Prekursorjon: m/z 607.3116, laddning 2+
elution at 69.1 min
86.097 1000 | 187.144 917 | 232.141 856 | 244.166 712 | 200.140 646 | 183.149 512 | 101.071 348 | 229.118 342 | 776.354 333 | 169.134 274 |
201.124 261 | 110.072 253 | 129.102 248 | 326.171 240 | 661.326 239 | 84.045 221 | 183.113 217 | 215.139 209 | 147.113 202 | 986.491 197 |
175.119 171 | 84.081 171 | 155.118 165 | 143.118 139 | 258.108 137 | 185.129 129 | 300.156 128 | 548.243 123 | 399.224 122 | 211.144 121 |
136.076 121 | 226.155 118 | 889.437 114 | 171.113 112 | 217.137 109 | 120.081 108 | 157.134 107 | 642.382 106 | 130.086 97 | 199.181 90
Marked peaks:
175.119 → y1
232.141 → y2
548.243 → y5
661.326 → y6
776.354 → y7
889.437 → y8
986.491 → y9
200.140 → a2
326.171 → internal PID
86.097 → Imm-L/I
Best match: NLPIDINSN[Deamidated]GR
Match confidence: high
Modified residues: deamidation on N9
Chemical formula: C50H84N16O19
Calculated monoisotopic mass: 1212.6099 Da
Error: -1.0 ppm
Share of listed intensity explained: 37%
Neutral mass: 1212.609 Da

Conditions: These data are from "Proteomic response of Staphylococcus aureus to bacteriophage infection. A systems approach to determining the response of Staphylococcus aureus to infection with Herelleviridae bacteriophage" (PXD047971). The sample derives from Staphylococcus aureus. Sample conditions: strain: SA191REV (sequence type 239); material: cells; medium: LB. Proteins were subjected to digestion with trypsin. Spectrometer: Q Exactive HF.